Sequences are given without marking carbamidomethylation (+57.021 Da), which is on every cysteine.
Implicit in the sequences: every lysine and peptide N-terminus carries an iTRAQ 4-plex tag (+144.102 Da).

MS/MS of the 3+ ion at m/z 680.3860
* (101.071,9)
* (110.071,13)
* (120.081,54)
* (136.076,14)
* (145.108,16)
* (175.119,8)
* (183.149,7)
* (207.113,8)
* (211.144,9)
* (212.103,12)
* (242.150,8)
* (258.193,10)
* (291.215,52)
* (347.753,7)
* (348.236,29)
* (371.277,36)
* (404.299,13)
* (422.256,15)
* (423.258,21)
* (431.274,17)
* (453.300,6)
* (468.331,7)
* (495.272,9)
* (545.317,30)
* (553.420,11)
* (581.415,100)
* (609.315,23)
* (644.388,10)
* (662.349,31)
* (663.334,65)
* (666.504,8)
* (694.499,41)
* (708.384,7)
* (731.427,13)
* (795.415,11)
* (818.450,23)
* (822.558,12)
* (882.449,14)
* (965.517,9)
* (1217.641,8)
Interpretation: LLPLLQTSFSSVNM[+15.9949]GK
Assignment confidence: confident
Competing matches: none
Modified residues: oxidation on M14 | Explained intensity: 71% | Taxon: Mus musculus | Order not shown by the fragments: T7-F9
Identified fragments:
581.42: b4
120.08: imm. F
291.22: y1
694.50: b5
371.28: b2
545.32: y4-CH4SO
348.24: y2
818.45: y7-CH4SO
609.32: y4
431.27: y3-CH4SO
145.11: tag ion
882.45: y7
822.56: b6
553.42: a4
795.42: y6
258.19: b1
644.39: y5-CH4SO
495.27: y3
101.07: imm. Q
965.52: y8-CH4SO
211.14: int. LP
666.50: a5
242.15: int. LQ
468.33: b3
708.38: y5
183.15: int. LP-CO

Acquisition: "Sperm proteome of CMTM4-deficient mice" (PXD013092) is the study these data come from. Origin (species): Mus musculus. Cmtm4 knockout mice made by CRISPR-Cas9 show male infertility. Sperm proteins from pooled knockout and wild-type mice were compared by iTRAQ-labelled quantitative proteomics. Sample conditions: material: sperm; itraq mix: Cmtm4 knockout and wild type. Proteolytic enzyme: trypsin. The instrument was Q Exactive.